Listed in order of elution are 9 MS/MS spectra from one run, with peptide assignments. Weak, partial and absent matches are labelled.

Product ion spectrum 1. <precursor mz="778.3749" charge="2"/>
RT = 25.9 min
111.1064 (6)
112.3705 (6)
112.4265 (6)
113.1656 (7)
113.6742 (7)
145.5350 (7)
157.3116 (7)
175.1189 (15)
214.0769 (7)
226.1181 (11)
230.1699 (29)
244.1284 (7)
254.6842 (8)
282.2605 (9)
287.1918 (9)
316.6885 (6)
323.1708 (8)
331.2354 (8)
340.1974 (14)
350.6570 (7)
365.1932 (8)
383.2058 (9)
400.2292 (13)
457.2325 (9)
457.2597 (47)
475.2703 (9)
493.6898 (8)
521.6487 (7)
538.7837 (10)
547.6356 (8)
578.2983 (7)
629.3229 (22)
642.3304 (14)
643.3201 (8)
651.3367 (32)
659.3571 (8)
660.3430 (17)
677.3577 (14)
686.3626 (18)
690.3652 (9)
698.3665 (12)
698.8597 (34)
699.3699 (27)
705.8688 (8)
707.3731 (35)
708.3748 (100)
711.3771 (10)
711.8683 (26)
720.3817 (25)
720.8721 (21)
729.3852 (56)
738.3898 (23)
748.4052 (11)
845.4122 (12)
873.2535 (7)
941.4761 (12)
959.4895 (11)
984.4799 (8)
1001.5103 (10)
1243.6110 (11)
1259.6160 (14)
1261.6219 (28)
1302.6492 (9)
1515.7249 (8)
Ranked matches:
#1 (tmt)-GTS(ph)PSSSSRPQR, 35%
#2 (tmt)-GTSPSS(ph)SSRPQR, 20%
#3 (tmt)-GTSPSSSS(ph)RPQR, 15%
#4 (tmt)-GTSPSSS(ph)SRPQR, 15%
Ion assignments (best match):
175.1189: y1+
400.2292: y3+
1001.5103: y9+
287.1918: b1+
383.2058: y3-NH3+
984.4799: y9-NH3+
457.2597: b3-H3PO4+
578.2983: b10-H3PO4++
642.3304: b11-H3PO4++
729.3852: parent-H3PO4++
230.1699: tag ion

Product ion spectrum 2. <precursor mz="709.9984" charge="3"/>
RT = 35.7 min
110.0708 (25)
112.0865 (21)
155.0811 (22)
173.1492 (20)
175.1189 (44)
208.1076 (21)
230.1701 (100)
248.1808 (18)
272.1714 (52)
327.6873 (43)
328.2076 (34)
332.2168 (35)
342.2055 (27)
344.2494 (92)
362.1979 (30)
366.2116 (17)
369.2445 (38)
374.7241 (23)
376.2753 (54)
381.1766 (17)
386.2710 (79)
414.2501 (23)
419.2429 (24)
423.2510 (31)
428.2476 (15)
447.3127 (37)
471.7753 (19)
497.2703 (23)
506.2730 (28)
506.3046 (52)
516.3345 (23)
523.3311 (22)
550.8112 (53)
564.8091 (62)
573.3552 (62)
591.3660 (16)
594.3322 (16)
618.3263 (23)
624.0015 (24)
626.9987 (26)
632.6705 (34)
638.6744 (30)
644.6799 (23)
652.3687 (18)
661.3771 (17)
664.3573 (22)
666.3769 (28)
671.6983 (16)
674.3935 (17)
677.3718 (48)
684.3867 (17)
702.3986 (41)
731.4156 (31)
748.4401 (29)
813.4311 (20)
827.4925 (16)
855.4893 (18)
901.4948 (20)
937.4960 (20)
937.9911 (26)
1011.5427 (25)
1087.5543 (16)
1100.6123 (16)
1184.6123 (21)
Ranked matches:
#1 (tmt)-RPAEATSS(ph)PTS(ph)PERPR, 75%
#2 (tmt)-RPAEATS(ph)SPTS(ph)PERPR, 10%
#3 (tmt)-RPAEATSSPT(ph)S(ph)PERPR, 5%
Ion assignments (best match):
175.1189: y1+
272.1714: y2+
327.6873: y5++
386.2710: b1+
342.2055: b4++
855.4893: b6+
428.2476: b6++
362.1979: y6-H3PO4++
666.3769: b4-NH3+
419.2429: b6-H2O++
1011.5427: b8-H3PO4+
506.2730: b8-H3PO4++
827.4925: a6+
112.0865: imm(R-NH3)
230.1701: tag ion

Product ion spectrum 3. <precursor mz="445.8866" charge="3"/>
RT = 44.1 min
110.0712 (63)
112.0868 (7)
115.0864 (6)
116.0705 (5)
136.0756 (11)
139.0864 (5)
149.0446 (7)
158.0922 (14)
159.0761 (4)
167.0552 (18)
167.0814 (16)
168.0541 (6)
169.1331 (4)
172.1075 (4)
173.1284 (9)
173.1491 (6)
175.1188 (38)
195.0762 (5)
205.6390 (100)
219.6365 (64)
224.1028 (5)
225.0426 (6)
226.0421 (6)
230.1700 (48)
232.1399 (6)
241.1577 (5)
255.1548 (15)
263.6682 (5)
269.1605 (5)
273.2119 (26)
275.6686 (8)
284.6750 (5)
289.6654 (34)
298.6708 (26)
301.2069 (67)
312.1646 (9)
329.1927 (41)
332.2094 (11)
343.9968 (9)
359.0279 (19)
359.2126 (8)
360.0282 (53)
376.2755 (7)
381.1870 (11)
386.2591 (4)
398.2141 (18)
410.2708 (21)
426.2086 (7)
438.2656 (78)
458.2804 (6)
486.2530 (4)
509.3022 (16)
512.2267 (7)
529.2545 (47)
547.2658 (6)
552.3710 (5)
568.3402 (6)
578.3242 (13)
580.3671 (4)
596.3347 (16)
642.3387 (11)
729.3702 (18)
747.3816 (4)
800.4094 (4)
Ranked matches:
#1 (tmt)-AHASLMS(ph)PGR, 99%
Ion assignments:
175.1188: y1+
232.1399: y2+
329.1927: y3+
301.2069: b1+
438.2656: b2+
219.6365: b2++
509.3022: b3+
255.1548: b3++
596.3347: b4+
298.6708: b4++
158.0922: y1-NH3+
312.1646: y3-NH3+
398.2141: y4-H3PO4+
529.2545: y5-H3PO4+
642.3387: y6-H3PO4+
729.3702: y7-H3PO4+
800.4094: y8-H3PO4+
578.3242: b4-H2O+
289.6654: b4-H2O++
273.2119: a1+
410.2708: a2+
568.3402: a4+
159.0761: internal-AS
110.0712: imm(H)
112.0868: imm(R-NH3)
230.1700: tag ion

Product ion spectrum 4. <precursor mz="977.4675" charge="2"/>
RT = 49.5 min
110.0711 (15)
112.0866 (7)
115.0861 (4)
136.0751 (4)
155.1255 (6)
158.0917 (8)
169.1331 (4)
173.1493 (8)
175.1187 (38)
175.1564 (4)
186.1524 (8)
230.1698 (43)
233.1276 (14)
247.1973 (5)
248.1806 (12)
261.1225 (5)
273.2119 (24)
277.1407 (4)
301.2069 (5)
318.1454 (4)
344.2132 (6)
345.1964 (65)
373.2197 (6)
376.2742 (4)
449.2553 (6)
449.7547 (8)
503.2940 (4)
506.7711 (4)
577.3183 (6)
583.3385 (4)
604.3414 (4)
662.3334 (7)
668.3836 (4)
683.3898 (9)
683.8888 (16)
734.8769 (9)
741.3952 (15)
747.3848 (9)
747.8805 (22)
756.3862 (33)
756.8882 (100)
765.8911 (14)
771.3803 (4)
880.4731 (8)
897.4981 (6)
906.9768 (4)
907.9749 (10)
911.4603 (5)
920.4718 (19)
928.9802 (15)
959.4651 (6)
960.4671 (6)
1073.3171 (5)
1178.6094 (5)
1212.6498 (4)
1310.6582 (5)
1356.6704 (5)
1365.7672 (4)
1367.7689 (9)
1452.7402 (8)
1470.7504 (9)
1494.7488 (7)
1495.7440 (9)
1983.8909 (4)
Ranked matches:
#1 (tmt)-DPYGS(ph)LDRHTQTVR, 90%
Ion assignments:
175.1187: y1+
503.2940: y4+
604.3414: y5+
741.3952: y6+
897.4981: y7+
449.2553: y7++
506.7711: y8++
345.1964: b1+
662.3334: b4+
158.0917: y1-NH3+
880.4731: y7-NH3+
756.3862: y13-H3PO4++
959.4651: b7-H3PO4+
577.3183: a3+
318.1454: internal-PYG
110.0711: imm(H)
112.0866: imm(R-NH3)
136.0751: imm(Y)
230.1698: tag ion
960.4671: b7-H3PO4+ 13C

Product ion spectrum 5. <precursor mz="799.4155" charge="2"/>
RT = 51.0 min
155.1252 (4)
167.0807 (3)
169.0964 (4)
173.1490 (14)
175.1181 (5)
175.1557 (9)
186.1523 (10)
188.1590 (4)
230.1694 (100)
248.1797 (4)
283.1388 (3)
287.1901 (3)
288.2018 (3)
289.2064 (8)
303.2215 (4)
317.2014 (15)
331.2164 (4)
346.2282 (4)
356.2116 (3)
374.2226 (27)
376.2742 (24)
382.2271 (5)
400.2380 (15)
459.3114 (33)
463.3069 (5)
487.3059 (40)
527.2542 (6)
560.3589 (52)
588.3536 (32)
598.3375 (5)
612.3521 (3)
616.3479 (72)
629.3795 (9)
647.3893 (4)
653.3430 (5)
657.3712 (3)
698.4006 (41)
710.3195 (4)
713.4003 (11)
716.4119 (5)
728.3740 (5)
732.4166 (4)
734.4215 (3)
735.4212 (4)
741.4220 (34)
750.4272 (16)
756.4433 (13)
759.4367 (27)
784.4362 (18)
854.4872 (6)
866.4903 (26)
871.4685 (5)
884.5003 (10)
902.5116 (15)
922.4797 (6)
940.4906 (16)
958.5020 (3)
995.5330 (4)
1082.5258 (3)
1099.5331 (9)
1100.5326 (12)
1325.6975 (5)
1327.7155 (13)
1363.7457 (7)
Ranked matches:
#1 (tmt)-SGLEPASS(ph)PSK(tmt), 95%
#2 (tmt)-SGLEPAS(ph)SPSK(tmt), 5%
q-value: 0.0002
Ion assignments (best match):
376.2742: y1+
463.3069: y2+
560.3589: y3+
317.2014: b1+
374.2226: b2+
487.3059: b3+
616.3479: b4+
713.4003: b5+
784.4362: b6+
871.4685: b7+
629.3795: y4-H3PO4+
716.4119: y5-H3PO4+
884.5003: y7-H3PO4+
356.2116: b2-H2O+
598.3375: b4-H2O+
940.4906: b8-H3PO4+
289.2064: a1+
346.2282: a2+
459.3114: a3+
588.3536: a4+
756.4433: a6+
750.4272: parent-H3PO4++
169.0964: internal-PA
230.1694: tag ion

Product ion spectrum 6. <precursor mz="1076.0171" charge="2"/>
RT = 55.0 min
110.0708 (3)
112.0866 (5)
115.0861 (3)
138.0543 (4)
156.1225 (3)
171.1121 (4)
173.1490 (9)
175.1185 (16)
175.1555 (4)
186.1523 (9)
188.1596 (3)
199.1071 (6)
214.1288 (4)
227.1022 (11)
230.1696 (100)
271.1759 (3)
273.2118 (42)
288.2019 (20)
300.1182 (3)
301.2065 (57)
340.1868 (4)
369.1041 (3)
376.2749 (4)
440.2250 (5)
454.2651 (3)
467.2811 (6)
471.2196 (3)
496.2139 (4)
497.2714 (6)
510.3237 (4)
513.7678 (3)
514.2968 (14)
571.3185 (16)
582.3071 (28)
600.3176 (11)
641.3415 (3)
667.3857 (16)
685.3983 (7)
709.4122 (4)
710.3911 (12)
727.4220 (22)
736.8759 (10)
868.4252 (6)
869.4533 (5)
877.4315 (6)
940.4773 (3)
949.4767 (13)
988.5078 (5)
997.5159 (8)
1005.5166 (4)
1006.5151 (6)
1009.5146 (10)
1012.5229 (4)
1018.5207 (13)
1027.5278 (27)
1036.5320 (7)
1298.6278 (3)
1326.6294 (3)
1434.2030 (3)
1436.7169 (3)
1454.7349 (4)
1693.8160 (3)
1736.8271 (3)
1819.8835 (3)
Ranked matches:
#1 (tmt)-APSDSSLGT(ph)PSDGRPELR, 60%
#2 (tmt)-APSDS(ph)SLGTPSDGRPELR, 15%
#3 (tmt)-APS(ph)DSSLGTPSDGRPELR, 10%
#4 (tmt)-APSDSS(ph)LGTPSDGRPELR, 5%
Ion assignments (best match):
175.1185: y1+
288.2019: y2+
514.2968: y4+
727.4220: y6+
513.7678: y9++
301.2065: b1+
600.3176: b4+
271.1759: y2-NH3+
497.2714: y4-NH3+
709.4122: y6-H2O+
710.3911: y6-NH3+
467.2811: b3-H2O+
582.3071: b4-H2O+
869.4533: b7-H2O+
1027.5278: b9-H3PO4+
1326.6294: b12-H3PO4+
273.2118: a1+
171.1121: internal-LG
199.1071: internal-PE-CO
214.1288: internal-GR
227.1022: internal-PE
300.1182: internal-PSD
340.1868: internal-PEL
440.2250: internal-GRPE
112.0866: imm(R-NH3)
230.1696: tag ion

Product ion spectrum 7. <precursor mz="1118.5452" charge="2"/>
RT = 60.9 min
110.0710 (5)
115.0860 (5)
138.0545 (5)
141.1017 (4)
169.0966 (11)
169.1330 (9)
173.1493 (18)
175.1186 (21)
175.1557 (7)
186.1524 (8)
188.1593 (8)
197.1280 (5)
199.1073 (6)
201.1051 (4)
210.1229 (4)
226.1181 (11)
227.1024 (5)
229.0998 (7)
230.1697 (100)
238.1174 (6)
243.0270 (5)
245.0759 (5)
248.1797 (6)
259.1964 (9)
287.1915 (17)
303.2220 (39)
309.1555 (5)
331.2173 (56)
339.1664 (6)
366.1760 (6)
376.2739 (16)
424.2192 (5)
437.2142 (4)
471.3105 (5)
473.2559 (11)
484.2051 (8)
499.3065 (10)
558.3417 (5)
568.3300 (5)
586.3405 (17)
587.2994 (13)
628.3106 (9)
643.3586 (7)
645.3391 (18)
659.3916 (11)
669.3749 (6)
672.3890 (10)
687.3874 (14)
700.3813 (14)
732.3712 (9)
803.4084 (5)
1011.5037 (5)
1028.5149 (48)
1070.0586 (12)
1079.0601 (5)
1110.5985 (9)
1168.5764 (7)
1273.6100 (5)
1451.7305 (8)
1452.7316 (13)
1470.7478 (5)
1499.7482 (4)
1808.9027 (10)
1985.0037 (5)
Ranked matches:
#1 (tmt)-TPASTPVSGT(ph)PQASPMIER, 70%
#2 (tmt)-TPAST(ph)PVSGTPQASPMIER, 15%
#3 (tmt)-TPASTPVS(ph)GTPQASPMIER, 10%
Ion assignments (best match):
175.1186: y1+
645.3391: y5+
732.3712: y6+
803.4084: y7+
1028.5149: y9+
331.2173: b1+
499.3065: b3+
586.3405: b4+
687.3874: b5+
628.3106: y5-NH3+
1168.5764: y11-H3PO4+
1451.7305: y14-H3PO4+
568.3300: b4-H2O+
669.3749: b5-H2O+
1110.5985: b10-H3PO4+
303.2220: a1+
471.3105: a3+
558.3417: a4+
659.3916: a5+
230.1697: tag ion
1452.7316: y14-H3PO4+ 13C

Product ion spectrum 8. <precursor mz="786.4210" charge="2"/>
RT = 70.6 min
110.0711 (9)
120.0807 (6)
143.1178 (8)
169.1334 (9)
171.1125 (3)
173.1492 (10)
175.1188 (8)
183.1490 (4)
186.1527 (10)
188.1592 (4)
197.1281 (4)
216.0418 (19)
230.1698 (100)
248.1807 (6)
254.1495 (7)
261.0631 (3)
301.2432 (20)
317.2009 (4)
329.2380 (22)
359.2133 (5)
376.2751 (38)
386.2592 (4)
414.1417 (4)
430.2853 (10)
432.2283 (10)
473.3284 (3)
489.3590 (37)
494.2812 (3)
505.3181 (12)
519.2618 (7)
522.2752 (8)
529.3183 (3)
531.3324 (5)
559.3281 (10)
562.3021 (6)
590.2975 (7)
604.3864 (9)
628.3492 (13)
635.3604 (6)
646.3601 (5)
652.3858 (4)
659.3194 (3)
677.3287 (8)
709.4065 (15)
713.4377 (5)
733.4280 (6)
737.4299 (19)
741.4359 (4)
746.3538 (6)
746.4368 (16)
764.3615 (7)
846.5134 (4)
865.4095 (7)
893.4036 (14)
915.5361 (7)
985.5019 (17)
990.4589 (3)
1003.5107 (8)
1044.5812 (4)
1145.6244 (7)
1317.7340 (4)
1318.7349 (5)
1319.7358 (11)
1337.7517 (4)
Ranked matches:
#1 (tmt)-VTES(ph)IEDIK(tmt), 99%
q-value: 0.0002
Ion assignments:
376.2751: y1+
489.3590: y2+
604.3864: y3+
733.4280: y4+
846.5134: y5+
329.2380: b1+
430.2853: b2+
559.3281: b3+
915.5361: y6-H3PO4+
1044.5812: y7-H3PO4+
1145.6244: y8-H3PO4+
628.3492: b4-H3PO4+
741.4359: b5-H3PO4+
985.5019: b7-H3PO4+
301.2432: a1+
531.3324: a3+
737.4299: parent-H3PO4++
230.1698: tag ion

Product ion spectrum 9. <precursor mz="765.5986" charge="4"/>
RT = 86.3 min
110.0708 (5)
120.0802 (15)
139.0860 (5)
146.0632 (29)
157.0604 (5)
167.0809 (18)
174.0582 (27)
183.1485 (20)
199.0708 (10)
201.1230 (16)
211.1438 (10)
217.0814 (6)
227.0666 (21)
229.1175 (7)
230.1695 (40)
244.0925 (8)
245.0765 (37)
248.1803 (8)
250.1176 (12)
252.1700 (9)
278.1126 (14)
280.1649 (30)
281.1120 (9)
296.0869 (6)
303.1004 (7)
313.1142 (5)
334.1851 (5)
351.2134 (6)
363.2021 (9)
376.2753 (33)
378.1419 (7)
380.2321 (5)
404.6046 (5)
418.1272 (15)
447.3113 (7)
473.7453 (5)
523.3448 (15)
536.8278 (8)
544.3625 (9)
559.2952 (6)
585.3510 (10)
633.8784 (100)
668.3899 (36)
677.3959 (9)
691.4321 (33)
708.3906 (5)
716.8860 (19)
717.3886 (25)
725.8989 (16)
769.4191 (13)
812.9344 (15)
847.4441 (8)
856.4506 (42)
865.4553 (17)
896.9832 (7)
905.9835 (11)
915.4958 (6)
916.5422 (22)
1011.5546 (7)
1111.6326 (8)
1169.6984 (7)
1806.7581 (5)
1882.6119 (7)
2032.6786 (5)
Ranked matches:
#1 (ac)-MEDLDQS(ph)PLVSSSDS(ph)PPRPQPAFK(tmt), 98%
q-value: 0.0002
Ion assignments:
376.2753: y1+
523.3448: y2+
691.4321: y4+
916.5422: y6+
536.8278: y7++
1169.6984: y8+
585.3510: y8++
633.8784: y9++
174.0582: b1+
303.1004: b2+
418.1272: b3+
668.3899: y10-H3PO4++
725.8989: y11-H3PO4++
769.4191: y12-H3PO4++
812.9344: y13-H3PO4++
856.4506: y14-H3PO4++
905.9835: y15-H3PO4++
146.0632: a1+
183.1485: internal-PL-CO
201.1230: internal-DL-CO
211.1438: internal-PL
217.0814: internal-ED-CO
227.0666: internal-ED-H2O
229.1175: internal-DL
244.0925: internal-DQ
245.0765: internal-ED
351.2134: internal-PPR
378.1419: internal-S(ph)PL
120.0802: imm(F)
230.1695: tag ion

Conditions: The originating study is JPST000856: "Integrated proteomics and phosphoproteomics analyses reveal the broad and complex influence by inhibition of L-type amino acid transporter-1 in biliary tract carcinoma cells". The sample derives from Homo sapiens. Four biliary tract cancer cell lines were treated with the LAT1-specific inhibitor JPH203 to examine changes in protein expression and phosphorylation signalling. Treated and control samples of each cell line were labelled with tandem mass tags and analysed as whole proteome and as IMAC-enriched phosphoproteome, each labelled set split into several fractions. Sample details: strain: HuCCT1; material: biliary tract cancer cells; extract: IMAC phosphopeptide enrichment. The protease here was trypsin. Analysis was carried out on Q Exactive.